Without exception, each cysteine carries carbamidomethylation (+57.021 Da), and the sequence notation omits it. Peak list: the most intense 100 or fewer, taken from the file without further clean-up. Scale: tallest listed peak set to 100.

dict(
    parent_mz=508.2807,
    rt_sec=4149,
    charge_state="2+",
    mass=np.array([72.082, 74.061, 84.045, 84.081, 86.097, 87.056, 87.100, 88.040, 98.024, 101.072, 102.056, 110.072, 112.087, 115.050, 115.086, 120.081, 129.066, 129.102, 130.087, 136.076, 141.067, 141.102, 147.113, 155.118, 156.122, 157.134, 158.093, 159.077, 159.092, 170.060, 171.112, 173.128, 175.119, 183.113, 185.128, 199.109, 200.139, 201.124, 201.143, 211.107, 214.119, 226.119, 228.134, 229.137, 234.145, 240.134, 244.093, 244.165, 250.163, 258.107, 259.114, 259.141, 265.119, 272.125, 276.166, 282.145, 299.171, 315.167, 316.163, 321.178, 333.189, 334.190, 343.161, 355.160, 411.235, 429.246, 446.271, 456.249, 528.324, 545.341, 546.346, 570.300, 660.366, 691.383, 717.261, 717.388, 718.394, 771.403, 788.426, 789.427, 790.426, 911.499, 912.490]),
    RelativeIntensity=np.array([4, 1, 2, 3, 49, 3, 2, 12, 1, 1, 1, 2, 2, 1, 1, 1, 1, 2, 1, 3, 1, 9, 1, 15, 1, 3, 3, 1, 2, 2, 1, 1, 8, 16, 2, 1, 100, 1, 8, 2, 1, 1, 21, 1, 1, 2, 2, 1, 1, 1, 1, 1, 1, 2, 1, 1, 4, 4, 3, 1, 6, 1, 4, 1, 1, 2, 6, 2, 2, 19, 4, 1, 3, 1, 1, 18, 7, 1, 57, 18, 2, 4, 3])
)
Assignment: NIAGDVIGTR
Estimated confidence: confident
Other contenders: none close
PTMs: none
Precursor mass error: +1.0 ppm
Share of listed intensity explained: 80%
Bond coverage: 8 of 9
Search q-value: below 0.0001
Species: Glycine max
Neutral mass: 1014.547 Da
Order not shown by the fragments: N1-I2
Assigned peaks: 72.082 imm(V); 74.061 imm(T); 86.097 imm(L/I); 87.056 a1; 87.100 imm(L/I) isotope; 88.040 imm(D); 101.072 internal-AG-CO; 112.087 imm(R-NH3); 129.066 internal-AG; 141.067 internal-GT-H2O; 157.134 internal-IA-CO; 158.093 y1-NH3; 159.077 internal-GT; 171.112 internal-IG; 175.119 y1; 185.128 internal-IA; 200.139 a2; 201.143 a2 isotope; 211.107 b2-NH3; 228.134 b2; 229.137 b2 isotope; 244.093 internal-AGD; 259.141 y2-NH3; 272.125 internal-GDV; 276.166 y2; 282.145 b3-NH3; 299.171 b3; 316.163 y3-NH3; 333.189 y3; 334.190 y3 isotope; 343.161 internal-AGDV; 429.246 y4-NH3; 446.271 y4; 545.341 y5; 546.346 y5 isotope; 660.366 y6; 717.388 y7; 718.394 y7 isotope; 771.403 y8-NH3; 788.426 y8; 789.427 y8 isotope; 790.426 y8 2nd isotope

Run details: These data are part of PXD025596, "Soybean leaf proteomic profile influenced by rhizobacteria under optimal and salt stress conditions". The sample was sourced from Glycine max. Conditions of this sample: material: leaf; setting: growth chamber, vermiculite; time: 28 days after planting. The digest was prepared with trypsin. Acquired on Q Exactive HF.